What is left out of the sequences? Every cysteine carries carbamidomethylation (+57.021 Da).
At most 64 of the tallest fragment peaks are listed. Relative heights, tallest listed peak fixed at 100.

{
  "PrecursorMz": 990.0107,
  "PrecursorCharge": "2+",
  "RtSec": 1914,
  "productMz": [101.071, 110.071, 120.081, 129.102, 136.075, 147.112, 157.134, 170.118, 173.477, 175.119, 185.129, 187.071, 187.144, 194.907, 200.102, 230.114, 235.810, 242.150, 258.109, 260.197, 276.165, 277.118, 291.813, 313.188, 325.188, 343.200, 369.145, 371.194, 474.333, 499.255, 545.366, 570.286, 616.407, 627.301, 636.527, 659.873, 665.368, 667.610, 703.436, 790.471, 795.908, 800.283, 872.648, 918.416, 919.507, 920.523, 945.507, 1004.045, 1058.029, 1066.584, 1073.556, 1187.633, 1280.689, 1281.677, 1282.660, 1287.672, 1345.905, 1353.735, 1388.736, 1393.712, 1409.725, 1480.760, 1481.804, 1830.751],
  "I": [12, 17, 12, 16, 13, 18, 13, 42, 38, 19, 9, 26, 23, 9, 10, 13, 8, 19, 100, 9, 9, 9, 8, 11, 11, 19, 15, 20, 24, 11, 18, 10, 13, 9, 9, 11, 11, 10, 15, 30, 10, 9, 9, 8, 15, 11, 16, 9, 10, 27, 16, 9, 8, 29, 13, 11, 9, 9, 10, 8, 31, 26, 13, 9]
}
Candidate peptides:
1. ADALQAGASQFESSAAK[hydroxyisobutyryl]LK (high, 90%)
PTMs: hydroxyisobutyrylation on K17 | Theoretical neutral mass: 1978.0007 Da | Precursor mass error: +3.1 ppm | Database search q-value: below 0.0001 | From protein: Vesicle-associated membrane protein 1 (Vamp1, Q62442) | Neutral mass: 1978.007 Da
Fragment annotation:
* 258.109 = b3
* 1409.725 = y13
* 790.471 = y7
* 1281.677 = y11
* 1066.584 = y9
* 1480.760 = y14
* 187.071 = b2
* 474.333 = y3
* 371.194 = b4
* 242.150 = int LQ
* 343.200 = a4
* 545.366 = y4
* 147.112 = y1
* 129.102 = y1-H2O
* 919.507 = y8
* 703.436 = y6
* 230.114 = a3
* 616.407 = y5
* 157.134 = int AL-CO
* 101.071 = Q immonium
* 120.081 = F immonium
* 313.188 = int ALQ
* 499.255 = b5
* 570.286 = b6
* 200.102 = int QA
* 795.908 = y15-H2O^2
* 277.118 = int FE
* 260.197 = y2
* 627.301 = b7
* 185.129 = int AL

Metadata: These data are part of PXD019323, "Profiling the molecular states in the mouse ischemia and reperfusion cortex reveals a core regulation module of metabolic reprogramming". Species sampled: Mus musculus. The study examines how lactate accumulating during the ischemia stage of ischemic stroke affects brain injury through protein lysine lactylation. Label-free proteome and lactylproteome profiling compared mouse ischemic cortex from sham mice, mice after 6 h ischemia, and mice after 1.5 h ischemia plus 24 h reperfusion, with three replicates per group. Proteins were digested with trypsin. Instrument used: Q Exactive Plus. Fragmentation used: HCD.